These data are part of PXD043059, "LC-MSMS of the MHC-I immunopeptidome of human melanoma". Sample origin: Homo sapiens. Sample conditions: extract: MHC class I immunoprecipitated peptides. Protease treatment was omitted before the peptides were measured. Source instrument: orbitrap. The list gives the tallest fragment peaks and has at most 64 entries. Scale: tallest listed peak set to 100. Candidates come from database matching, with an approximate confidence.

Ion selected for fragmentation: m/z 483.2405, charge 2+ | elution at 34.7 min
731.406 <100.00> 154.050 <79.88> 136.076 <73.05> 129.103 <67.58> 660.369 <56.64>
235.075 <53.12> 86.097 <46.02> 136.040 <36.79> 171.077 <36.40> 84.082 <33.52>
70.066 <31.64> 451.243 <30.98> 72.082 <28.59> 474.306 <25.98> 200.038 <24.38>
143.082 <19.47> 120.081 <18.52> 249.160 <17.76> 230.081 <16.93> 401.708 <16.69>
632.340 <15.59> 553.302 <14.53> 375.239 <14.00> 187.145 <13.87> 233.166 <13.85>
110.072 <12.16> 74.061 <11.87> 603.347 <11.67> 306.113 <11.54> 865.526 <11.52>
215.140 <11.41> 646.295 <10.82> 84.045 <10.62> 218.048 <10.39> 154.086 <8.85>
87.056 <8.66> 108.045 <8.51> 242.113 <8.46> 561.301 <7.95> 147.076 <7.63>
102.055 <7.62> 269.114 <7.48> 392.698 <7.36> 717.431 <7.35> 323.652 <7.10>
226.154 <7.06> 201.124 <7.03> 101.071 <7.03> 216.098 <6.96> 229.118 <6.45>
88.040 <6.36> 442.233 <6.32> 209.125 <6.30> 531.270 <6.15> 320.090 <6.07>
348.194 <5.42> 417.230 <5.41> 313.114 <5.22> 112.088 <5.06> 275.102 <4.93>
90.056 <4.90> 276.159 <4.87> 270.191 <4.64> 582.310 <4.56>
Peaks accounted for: y_3 375.239, y_4 474.306, y_5 603.347, y_6 660.369, y_7 731.406, b_2 235.075, b_3 306.113, b_2-CH4SO 171.077, b_3-CH4SO 242.113, p-CH4SO(2+) 451.243, immonium V 72.082, immonium T 74.061, immonium E-H2O 84.045, immonium E 102.055, immonium R-NH3 112.088
Match: SM[+15.9949]AGEVTRV (prob. 99%)
Mods: oxidation on M2 | Precursor mass error: +1.7 ppm | Source protein: F-actin-uncapping protein LRRC16A (CARMIL1, Q5VZK9) | Taxon: Homo sapiens | Precursor neutral mass: 964.466 Da | Order not shown by the fragments: S1-M2, T7-V9